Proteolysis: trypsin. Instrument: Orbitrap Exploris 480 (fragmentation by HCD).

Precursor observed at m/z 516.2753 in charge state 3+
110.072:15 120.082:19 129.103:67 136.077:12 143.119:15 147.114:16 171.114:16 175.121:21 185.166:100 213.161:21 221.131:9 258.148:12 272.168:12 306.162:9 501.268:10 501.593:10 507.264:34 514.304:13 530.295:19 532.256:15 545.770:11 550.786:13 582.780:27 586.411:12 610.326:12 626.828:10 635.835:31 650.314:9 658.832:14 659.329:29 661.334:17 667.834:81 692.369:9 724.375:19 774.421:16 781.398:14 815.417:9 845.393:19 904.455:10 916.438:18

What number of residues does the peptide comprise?
14 amino acid residues.

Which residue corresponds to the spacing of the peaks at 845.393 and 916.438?
The two peaks differ by 71.045; this matches alanine (A), residue mass 71.037.

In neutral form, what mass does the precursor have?
Neutral mass: 1545.804 Da; formula: (m/z − 1.00728) × 3.

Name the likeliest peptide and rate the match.
- VIGLTFAGNKDM[Oxidation]HK 99%

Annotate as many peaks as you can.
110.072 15 Imm-H
120.082 19 Imm-F
129.103 67 y1-H2O
136.077 12 unassigned
143.119 15 int(IG-CO)
147.114 16 y1
171.114 16 int(IG)
175.121 21 unassigned
185.166 100 a2
213.161 21 b2
221.131 9 unassigned
258.148 12 unassigned
272.168 12 unassigned
306.162 9 unassigned
501.268 10 unassigned
501.593 10 unassigned
507.264 34 unassigned
514.304 13 unassigned
530.295 19 unassigned
532.256 15 y9 2+
545.770 11 unassigned
550.786 13 unassigned
582.780 27 y10 2+
586.411 12 unassigned
610.326 12 unassigned
626.828 10 unassigned
635.835 31 y12-CH4SO 2+
650.314 9 unassigned
658.832 14 y12-H2O 2+
659.329 29 unassigned
661.334 17 unassigned
667.834 81 y12 2+
692.369 9 unassigned
724.375 19 y13 2+
774.421 16 unassigned
781.398 14 y7-CH4SO
815.417 9 unassigned
845.393 19 y7
904.455 10 unassigned
916.438 18 y8

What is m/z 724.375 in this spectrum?
The ion y13 2+ accounts for m/z 724.375: the last 13 residues (IGLTFAGNKDMHK), charge 2+.

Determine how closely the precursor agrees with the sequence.
The computed m/z is 516.2731; the error is therefore +4.3 ppm.

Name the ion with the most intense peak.
Identity of m/z 185.166: a2 - the first 2 residues (VI), charge 1+, minus CO.

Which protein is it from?
Glutamine--fructose-6-phosphate aminotransferase [isomerizing] (glmS, A0A8S0VW29), residues 543 to 556.